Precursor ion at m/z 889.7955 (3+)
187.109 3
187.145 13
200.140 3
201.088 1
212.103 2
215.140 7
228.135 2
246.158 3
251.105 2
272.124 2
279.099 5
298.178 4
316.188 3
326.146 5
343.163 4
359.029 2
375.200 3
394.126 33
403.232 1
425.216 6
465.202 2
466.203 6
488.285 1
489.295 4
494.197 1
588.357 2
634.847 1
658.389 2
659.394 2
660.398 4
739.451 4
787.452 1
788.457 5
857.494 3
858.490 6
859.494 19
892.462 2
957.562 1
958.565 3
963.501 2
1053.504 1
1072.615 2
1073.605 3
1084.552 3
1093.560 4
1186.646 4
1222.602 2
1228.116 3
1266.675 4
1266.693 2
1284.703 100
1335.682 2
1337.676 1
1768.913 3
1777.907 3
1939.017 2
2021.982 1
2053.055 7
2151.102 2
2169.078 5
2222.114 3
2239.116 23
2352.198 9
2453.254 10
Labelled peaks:
187.145	a2+
200.140	y2-H2O+
215.140	b2+
228.135	int(GIG)
298.178	b3-H2O+
316.188	b3+
739.451	y7+
1084.552	y20++
1768.913	y16+
1939.017	y18+
2053.055	y19+
2222.114	y21-NH3+
2239.116	y21+
2352.198	y22+
2453.254	y23+
Top hit: TLTIADNGIGMNRDEVIDHLGTIAK
Conf.: 90%
Other possibilities: n/a
Calculated mass: 2666.3698 Da; Precursor mass error: -1.9 ppm; Intensity explained: 25%; Bond coverage: 8 of 24; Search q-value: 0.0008; Neutral mass: 2666.365 Da; Residues whose order the peaks leave open: T1-L2, G8-I9, G10-D18, H19-K25

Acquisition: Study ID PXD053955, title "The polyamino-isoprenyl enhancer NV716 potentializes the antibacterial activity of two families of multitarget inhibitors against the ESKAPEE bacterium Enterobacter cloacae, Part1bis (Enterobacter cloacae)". In terms of species, the sample is from Enterobacter cloacae. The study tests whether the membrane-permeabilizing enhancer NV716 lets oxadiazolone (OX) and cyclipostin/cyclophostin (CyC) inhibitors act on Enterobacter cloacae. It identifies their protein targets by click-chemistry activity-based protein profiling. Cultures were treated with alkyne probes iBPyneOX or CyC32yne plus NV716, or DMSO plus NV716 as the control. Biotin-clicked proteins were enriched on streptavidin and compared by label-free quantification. Sample details: strain: ATCC 23355; material: cell lysate; extract: streptavidin enrichment of click-labelled proteins. Digest: trypsin. Instrument used: Q Exactive Plus. These are deconvoluted peaks, so an ion of higher charge, the precursor included, can appear at its 1+ m/z.